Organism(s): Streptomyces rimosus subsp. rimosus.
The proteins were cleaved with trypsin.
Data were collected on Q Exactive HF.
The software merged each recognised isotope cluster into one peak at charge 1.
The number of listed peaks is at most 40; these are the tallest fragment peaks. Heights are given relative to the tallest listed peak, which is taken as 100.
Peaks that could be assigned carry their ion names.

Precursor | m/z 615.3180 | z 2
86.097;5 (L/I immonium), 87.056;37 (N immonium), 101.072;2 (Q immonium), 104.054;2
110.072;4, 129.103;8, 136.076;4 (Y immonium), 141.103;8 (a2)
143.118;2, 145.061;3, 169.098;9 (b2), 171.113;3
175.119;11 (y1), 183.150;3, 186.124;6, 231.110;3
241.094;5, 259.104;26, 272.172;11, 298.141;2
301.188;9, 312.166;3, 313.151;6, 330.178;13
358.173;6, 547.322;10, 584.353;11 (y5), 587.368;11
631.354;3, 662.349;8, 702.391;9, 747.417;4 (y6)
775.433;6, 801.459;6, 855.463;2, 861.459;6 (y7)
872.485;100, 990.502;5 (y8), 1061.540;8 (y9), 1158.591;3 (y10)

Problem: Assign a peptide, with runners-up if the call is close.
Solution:
* APAENYPQLAR, 0.99

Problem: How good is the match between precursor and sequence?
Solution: Compared with the calculated m/z (615.3173), the error amounts to +1.1 ppm.

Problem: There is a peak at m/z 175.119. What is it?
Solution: m/z: 175.119 | Ion: y1 | Description: the last residue (R), charge 1+